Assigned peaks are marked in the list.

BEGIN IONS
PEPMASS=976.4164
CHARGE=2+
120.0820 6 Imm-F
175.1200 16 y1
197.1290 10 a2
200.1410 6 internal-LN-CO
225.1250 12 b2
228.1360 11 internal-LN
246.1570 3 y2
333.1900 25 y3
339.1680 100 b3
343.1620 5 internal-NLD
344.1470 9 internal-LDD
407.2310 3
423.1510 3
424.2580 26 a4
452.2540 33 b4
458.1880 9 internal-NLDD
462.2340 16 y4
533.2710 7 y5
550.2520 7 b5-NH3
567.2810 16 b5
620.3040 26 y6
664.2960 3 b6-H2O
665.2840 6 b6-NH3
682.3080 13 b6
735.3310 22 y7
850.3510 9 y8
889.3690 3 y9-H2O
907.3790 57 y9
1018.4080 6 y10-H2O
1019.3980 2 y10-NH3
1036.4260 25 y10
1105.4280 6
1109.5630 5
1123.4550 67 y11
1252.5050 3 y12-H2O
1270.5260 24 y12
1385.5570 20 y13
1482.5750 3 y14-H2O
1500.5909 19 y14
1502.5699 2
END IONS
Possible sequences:
#1 [-17.0265]-QLNLDDFSEGDDSAESAR: secure, 99%
Mods: cyclisation to pyroglutamate on the N-terminus; Chemical formula: C79H118N22O36; Calculated mass: 1950.8079 Da; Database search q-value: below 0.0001; Measured neutral mass: 1950.818 Da

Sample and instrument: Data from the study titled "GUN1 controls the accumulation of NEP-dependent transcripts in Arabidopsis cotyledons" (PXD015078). The biological source of the sample is Arabidopsis thaliana. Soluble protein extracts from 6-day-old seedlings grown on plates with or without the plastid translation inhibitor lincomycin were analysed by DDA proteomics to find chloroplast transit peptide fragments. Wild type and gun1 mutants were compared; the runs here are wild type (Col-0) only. Sample details: strain: Col-0; genotype: wild type; material: seedlings (cotyledons); treatment: lincomycin; time: 6 days after sowing; extract: soluble protein fraction. Cleavage enzyme: trypsin. Acquisition was done on Q Exactive.